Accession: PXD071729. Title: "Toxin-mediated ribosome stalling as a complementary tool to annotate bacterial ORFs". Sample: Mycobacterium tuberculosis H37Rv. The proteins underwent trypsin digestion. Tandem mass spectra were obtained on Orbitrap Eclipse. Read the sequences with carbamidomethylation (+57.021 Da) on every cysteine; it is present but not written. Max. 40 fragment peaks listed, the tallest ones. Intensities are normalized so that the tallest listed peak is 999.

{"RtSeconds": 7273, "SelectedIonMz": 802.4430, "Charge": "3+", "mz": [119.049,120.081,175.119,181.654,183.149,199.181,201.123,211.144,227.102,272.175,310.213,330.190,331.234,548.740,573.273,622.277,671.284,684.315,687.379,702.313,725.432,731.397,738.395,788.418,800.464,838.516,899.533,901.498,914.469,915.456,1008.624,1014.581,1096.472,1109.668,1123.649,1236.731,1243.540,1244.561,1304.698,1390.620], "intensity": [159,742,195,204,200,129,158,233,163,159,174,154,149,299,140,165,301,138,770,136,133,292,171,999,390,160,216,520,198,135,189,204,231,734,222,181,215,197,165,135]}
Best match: EVGADMVVIGPEVPLVLGVADAVR
Confidence: 90%
Not ruled out: none
Elemental formula: C107H181N27O33S; Monoisotopic mass: 2404.3036 Da; Precursor error: +1.5 ppm; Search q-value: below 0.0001; Taxon: Mycobacterium tuberculosis; Measured neutral mass: 2404.307 Da
Annotated peaks:
175.119: y1
201.123: a2
310.213: VPL internal
687.379: y7
702.313: b7
800.464: y8
899.533: y9
914.469: b9
1109.668: y11
Further peaks fit a co-eluting peptide: GDFDHVPEQAFFLIGGLDDLAK [z=3] - y3 331.234, y7 731.397, y8 788.418, y9 901.498, y10 1014.581, b10 1096.472, b11 1243.540